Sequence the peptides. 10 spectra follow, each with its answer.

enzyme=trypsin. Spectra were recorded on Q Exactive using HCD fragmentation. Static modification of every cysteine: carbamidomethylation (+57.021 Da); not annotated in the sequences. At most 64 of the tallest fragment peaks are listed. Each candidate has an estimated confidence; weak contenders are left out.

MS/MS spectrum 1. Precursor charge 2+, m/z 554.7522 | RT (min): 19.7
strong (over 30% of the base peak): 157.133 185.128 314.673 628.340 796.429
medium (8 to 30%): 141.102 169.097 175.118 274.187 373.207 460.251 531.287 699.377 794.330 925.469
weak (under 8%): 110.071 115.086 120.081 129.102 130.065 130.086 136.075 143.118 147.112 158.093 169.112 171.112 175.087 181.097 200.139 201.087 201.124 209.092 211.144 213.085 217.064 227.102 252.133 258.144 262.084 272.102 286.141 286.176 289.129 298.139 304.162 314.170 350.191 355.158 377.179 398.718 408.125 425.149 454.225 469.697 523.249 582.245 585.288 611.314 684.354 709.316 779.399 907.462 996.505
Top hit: M(ox)NYVPDPEK
Confidence: 0.90
Peak assignments:
y1+: 147.112
y3+: 373.207
y5+: 585.288
y6+: 684.354
b2+: 262.084
b3+: 425.149
y1-H2O+: 129.102
y1-NH3+: 130.086
y2-H2O+: 258.144
b3-NH3+: 408.125
imm Y: 136.075

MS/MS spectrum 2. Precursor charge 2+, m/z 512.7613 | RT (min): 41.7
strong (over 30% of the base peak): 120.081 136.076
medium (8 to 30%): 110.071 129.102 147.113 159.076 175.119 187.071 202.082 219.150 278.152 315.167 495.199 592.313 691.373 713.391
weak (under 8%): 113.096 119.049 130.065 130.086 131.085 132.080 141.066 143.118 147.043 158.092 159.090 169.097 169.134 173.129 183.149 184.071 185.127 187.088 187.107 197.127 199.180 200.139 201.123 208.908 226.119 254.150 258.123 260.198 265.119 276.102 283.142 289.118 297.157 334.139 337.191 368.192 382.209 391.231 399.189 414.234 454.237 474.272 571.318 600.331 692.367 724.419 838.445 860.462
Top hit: DAFVSNLMK
Confidence: 0.99
Peak assignments:
y1+: 147.113
y2+: 278.152
y3+: 391.231
y5+: 592.313
y6+: 691.373
y7+: 838.445
b2+: 187.071
b3+: 334.139
y1-H2O+: 129.102
y1-NH3+: 130.086
y6-H2O++: 337.191
a2+: 159.076
internal-VS-H2O: 169.097
internal-SN-H2O: 184.071
internal-VS: 187.107
internal-SN: 202.082
internal-SNL-H2O: 297.157
internal-SNL: 315.167
internal-VSNL: 414.234
imm F: 120.081

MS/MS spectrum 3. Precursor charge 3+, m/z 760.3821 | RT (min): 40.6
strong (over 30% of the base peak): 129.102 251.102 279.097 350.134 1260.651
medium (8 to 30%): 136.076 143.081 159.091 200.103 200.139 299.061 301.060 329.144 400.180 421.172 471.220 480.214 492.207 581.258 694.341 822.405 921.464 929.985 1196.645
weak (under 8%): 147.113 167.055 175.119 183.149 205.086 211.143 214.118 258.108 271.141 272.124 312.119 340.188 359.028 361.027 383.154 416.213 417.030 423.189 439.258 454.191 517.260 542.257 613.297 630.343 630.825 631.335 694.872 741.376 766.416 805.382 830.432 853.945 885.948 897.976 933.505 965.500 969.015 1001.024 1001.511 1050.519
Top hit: DYAAAQEAAKPIEVQLTGM(ox)EK
Confidence: 0.99
Peak assignments:
y1+: 147.113
y3+: 423.189
y4+: 480.214
y5+: 581.258
y6+: 694.341
y7+: 822.405
y8+: 921.464
y9+: 1050.519
y11+: 1260.651
y11++: 630.825
y12++: 694.872
y15++: 830.432
y17++: 929.985
y18++: 965.500
y19++: 1001.024
b2+: 279.097
b3+: 350.134
b4+: 421.172
b5+: 492.207
y1-H2O+: 129.102
y4-CH4SO+: 416.213
y5-CH4SO+: 517.260
y6-CH4SO+: 630.343
y7-NH3+: 805.382
y11-CH4SO+: 1196.645
y16-NH3++: 885.948
y17-CH4SO++: 897.976
y18-CH4SO++: 933.505
y19-CH4SO++: 969.015
a2+: 251.102
internal-AA: 143.081
internal-PI-CO: 183.149
internal-AQ: 200.103
internal-AK: 200.139
internal-PI: 211.143
internal-AAA: 214.118
internal-QE: 258.108
internal-AAQ: 271.141
internal-EAA: 272.124
internal-AQE: 329.144
internal-PIE: 340.188
internal-AAQE: 400.180
imm Y: 136.076

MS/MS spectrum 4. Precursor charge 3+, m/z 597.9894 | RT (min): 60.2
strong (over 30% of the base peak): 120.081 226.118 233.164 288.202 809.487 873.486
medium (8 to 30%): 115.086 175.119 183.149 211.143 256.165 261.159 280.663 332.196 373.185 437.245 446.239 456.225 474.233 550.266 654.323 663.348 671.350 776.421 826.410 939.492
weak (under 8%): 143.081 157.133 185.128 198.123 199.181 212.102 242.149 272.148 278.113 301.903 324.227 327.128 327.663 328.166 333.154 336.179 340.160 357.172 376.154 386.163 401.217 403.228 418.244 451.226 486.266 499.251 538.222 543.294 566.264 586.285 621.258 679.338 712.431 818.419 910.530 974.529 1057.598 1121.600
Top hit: IFANPQFTPLLM(ox)DIR
Confidence: 0.99
Peak assignments:
y1+: 175.119
y2+: 288.202
y3+: 403.228
y4+: 550.266
y5+: 663.348
y7+: 873.486
y7++: 437.245
y8+: 974.529
y9+: 1121.600
b2+: 261.159
b3+: 332.196
b4+: 446.239
b5+: 543.294
b6+: 671.350
b7+: 818.419
y4-CH4SO+: 486.266
y6-CH4SO+: 712.431
y7-CH4SO+: 809.487
y8-CH4SO+: 910.530
y9-CH4SO+: 1057.598
b6-NH3+: 654.323
a2+: 233.164
a4+: 418.244
internal-PL-CO: 183.149
internal-PQ-CO: 198.123
internal-PL: 211.143
internal-NP: 212.102
internal-PQ: 226.118
internal-PLL: 324.227
internal-FAN: 333.154
internal-NPQ: 340.160
internal-PQF: 373.185
internal-LM(ox)D: 376.154
internal-PQFT: 474.233
internal-PLLM(ox)D: 586.285
imm F: 120.081

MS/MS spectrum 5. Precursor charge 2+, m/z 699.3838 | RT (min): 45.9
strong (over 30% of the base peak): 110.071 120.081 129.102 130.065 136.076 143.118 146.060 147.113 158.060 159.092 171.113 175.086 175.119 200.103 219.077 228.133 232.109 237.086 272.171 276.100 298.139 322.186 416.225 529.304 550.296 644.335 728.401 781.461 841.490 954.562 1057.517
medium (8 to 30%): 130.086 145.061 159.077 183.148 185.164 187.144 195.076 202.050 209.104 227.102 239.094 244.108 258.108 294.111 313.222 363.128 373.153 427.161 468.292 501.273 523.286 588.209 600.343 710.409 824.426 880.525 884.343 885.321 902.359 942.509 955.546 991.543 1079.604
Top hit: WGEALIQVTQPR
Confidence: 0.99
Peak assignments:
y1+: 175.119
y2+: 272.171
y4+: 501.273
y5+: 600.343
y6+: 728.401
y7+: 841.490
y8+: 954.562
b2+: 244.108
b3+: 373.153
imm W: 159.092

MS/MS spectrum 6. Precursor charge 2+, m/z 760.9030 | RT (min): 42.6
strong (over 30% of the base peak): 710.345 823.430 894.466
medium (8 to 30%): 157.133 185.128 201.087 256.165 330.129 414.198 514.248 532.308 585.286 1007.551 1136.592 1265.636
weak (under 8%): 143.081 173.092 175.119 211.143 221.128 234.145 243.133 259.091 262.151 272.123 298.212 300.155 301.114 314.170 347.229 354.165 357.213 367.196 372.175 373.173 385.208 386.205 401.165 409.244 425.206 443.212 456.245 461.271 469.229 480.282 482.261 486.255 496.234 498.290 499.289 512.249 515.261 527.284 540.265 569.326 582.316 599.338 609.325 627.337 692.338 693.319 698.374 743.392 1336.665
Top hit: LAAEELALPTSSYR
Confidence: 0.99
Peak assignments:
y1+: 175.119
y4+: 512.249
y6+: 710.345
y7+: 823.430
y8+: 894.466
y9+: 1007.551
y10+: 1136.592
y11+: 1265.636
y12+: 1336.665
b2+: 185.128
b3+: 256.165
b4+: 385.208
b5+: 514.248
b6+: 627.337
b7+: 698.374
y6-H2O+: 692.338
y6-NH3+: 693.319
b4-H2O+: 367.196
b5-H2O+: 496.234
b6-H2O+: 609.325
a2+: 157.133
a4+: 357.213
a5+: 486.255
a6+: 599.338
internal-AA: 143.081
internal-AE-CO: 173.092
internal-AE: 201.087
internal-LP: 211.143
internal-EL: 243.133
internal-EE: 259.091
internal-AAE: 272.123
internal-LAL: 298.212
internal-ELA: 314.170
internal-AEE: 330.129
internal-EEL-H2O: 354.165
internal-EEL: 372.175
internal-PTSS: 373.173
internal-AAEE: 401.165
internal-AEEL: 443.212

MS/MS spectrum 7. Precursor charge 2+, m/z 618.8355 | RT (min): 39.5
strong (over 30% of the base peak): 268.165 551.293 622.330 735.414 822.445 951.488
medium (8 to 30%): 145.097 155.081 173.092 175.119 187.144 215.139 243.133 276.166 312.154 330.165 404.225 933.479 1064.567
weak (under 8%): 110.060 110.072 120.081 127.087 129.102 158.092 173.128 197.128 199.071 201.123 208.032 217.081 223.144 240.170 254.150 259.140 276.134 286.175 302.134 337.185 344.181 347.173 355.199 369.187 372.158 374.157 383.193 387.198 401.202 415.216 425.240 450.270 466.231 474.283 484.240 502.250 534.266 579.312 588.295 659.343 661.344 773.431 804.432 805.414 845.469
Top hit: ATLESIAFQTR
Confidence: 0.99
Peak assignments:
y1+: 175.119
y2+: 276.166
y3+: 404.225
y4+: 551.293
y5+: 622.330
y6+: 735.414
y7+: 822.445
y8+: 951.488
y9+: 1064.567
b2+: 173.092
b3+: 286.175
b4+: 415.216
b5+: 502.250
y1-NH3+: 158.092
y2-NH3+: 259.140
y3-NH3+: 387.198
y4-NH3+: 534.266
y7-H2O+: 804.432
y7-NH3+: 805.414
y8-H2O+: 933.479
b2-H2O+: 155.081
b3-H2O+: 268.165
b5-H2O+: 484.240
a2+: 145.097
internal-SI-CO: 173.128
internal-TL-CO: 187.144
internal-TL-H2O: 197.128
internal-ES-H2O: 199.071
internal-SI: 201.123
internal-TL: 215.139
internal-ES: 217.081
internal-LE: 243.133
internal-FQ: 276.134
internal-LES-H2O: 312.154
internal-LES: 330.165
internal-TLE: 344.181
internal-AFQ: 347.173
internal-ESIA: 401.202
imm F: 120.081

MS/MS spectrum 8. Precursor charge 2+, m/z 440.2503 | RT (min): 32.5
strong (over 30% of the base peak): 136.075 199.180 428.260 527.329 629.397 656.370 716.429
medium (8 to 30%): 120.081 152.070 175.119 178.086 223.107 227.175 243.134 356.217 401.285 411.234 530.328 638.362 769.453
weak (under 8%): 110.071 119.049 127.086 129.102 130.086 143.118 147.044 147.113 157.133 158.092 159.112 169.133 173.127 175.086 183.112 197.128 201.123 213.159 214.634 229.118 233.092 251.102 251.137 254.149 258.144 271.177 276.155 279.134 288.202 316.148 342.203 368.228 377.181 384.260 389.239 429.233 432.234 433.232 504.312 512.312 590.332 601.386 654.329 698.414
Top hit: YSVELIR
Confidence: 0.99
Peak assignments:
y1+: 175.119
y2+: 288.202
y3+: 401.285
y4+: 530.328
y5+: 629.397
y6+: 716.429
b2+: 251.102
y1-NH3+: 158.092
y2-NH3+: 271.177
y3-NH3+: 384.260
y4-H2O+: 512.312
y6-H2O+: 698.414
b2-H2O+: 233.092
a2+: 223.107
internal-SVE: 316.148
internal-VEL: 342.203
internal-ELI: 356.217
internal-SVEL: 429.233
imm Y: 136.075

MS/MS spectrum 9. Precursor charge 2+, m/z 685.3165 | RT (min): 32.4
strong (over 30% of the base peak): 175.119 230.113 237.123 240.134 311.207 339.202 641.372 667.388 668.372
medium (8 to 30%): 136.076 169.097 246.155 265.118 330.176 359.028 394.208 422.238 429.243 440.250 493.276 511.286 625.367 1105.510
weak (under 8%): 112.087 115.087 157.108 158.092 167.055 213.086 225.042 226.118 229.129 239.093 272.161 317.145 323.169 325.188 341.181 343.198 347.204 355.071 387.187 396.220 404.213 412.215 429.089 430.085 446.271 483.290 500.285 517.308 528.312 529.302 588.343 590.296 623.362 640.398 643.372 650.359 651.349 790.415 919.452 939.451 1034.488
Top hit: TYADESLWQEK
Confidence: 0.90
Peak assignments:
y3+: 404.213
y4+: 590.296
y6+: 790.415
y7+: 919.452
y8+: 1034.488
y9+: 1105.510
b2+: 265.118
y3-NH3+: 387.187
a2+: 237.123
imm Y: 136.076

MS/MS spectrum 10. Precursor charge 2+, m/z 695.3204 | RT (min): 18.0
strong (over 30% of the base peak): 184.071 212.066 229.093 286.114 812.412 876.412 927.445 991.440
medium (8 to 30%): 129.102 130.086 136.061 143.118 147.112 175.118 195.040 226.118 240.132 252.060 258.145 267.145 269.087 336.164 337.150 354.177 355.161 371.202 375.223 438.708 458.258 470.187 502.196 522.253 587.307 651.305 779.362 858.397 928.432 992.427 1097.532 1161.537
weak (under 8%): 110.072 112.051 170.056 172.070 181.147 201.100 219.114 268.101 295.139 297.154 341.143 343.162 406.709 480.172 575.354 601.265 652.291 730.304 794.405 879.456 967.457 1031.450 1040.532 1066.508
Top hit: NNGIDPQEM(ox)VEK
Confidence: 0.99
Peak assignments:
y1+: 147.112
y3+: 375.223
y4+: 522.253
y5+: 651.305
y6+: 779.362
y7+: 876.412
y7++: 438.708
y8+: 991.440
y10+: 1161.537
b2+: 229.093
b3+: 286.114
y1-H2O+: 129.102
y1-NH3+: 130.086
y2-H2O+: 258.145
y4-CH4SO+: 458.258
y5-CH4SO+: 587.307
y7-CH4SO+: 812.412
y7-H2O+: 858.397
y7-CH4SO++: 406.709
y8-CH4SO+: 927.445
b2-NH3+: 212.066
b3-H2O+: 268.101
b3-NH3+: 269.087
a2+: 201.100
internal-NG: 172.070
internal-PQ: 226.118
internal-PQE-H2O: 337.150
internal-DPQ: 341.143
internal-PQE: 355.161
internal-DPQE: 470.187
internal-PQEM(ox): 502.196
internal-PQEM(ox)V: 601.265
internal-PQEM(ox)VE: 730.304